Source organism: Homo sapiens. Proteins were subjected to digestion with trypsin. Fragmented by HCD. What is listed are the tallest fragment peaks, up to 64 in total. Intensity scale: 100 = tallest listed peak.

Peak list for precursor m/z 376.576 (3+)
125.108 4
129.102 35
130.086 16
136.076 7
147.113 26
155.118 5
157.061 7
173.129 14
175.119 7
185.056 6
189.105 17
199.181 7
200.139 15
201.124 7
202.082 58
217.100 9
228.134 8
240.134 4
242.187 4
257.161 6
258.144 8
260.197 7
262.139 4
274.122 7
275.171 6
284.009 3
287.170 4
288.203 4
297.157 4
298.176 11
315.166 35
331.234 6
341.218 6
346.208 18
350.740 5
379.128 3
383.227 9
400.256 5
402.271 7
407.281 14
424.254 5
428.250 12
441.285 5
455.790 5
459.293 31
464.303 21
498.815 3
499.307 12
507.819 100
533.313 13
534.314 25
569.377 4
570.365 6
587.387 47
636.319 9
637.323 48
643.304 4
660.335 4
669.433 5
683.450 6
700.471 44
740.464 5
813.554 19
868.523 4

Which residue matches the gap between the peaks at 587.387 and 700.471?
The distance between the peaks is 113.084, which fits the residue mass of leucine or isoleucine (L/I), 113.084.

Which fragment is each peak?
[(129.102, "y1-18"), (130.086, "y1-17"), (147.113, "y1"), (173.129, "a2"), (200.139, "NL-28 internal"), (201.124, "b2"), (202.082, "SN internal"), (228.134, "NL internal"), (242.187, "IK internal"), (257.161, "y2-18"), (258.144, "y2-17"), (275.171, "y2"), (287.170, "a3"), (297.157, "b3-18"), (315.166, "b3"), (341.218, "NLI internal"), (346.208, "y3"), (350.740, "y6^2+"), (400.256, "a4"), (407.281, "y7^2+"), (428.250, "b4"), (441.285, "y4-18"), (455.790, "y8-17^2+"), (459.293, "y4"), (464.303, "y8^2+"), (498.815, "y9-18^2+"), (499.307, "y9-17^2+"), (507.819, "y9^2+"), (570.365, "y5-17"), (587.387, "y5"), (669.433, "b6"), (683.450, "y6-17"), (700.471, "y6"), (813.554, "y7")]

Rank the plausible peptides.
1. LSNLIKLAQK (confidence 0.99)

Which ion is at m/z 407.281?
You are looking at y7^2+ at m/z 407.281, which corresponds to the last 7 residues (LIKLAQK), charge 2+.

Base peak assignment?
The m/z 507.819 peak is y9^2+, meaning the last 9 residues (SNLIKLAQK), charge 2+.

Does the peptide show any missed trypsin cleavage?
1 left uncut: after K6.